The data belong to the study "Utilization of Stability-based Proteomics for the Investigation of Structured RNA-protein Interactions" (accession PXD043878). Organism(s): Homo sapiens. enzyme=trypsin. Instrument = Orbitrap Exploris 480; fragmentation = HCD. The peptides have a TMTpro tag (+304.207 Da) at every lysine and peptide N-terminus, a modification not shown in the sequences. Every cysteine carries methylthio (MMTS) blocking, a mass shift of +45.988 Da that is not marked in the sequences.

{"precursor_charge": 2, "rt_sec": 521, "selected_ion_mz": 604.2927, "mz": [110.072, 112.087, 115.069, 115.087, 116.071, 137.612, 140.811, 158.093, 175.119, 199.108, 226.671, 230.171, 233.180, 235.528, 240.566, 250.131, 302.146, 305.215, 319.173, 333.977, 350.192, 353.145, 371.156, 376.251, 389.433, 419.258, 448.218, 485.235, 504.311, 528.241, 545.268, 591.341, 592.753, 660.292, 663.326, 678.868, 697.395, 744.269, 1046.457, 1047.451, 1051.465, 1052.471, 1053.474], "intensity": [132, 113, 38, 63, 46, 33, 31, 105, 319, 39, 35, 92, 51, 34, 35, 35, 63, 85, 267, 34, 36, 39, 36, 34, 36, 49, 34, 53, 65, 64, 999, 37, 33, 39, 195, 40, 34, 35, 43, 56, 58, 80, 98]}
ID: NEDPEGSR
Reliability: very strong
From protein: ADP-ribose glycohydrolase OARD1 (OARD1, Q9Y530)
Protein positions: 6-13
Precursor neutral mass: 1206.571 Da
Ion assignments: 112.087 (immonium R-NH3); 158.093 (y1-NH3); 175.119 (y1); 302.146 (y3-NH3); 305.215 (whole tag); 319.173 (y3); 371.156 (int. PEGS); 419.258 (b1); 448.218 (y4); 528.241 (y5-NH3); 545.268 (y5); 660.292 (y6); 663.326 (b3)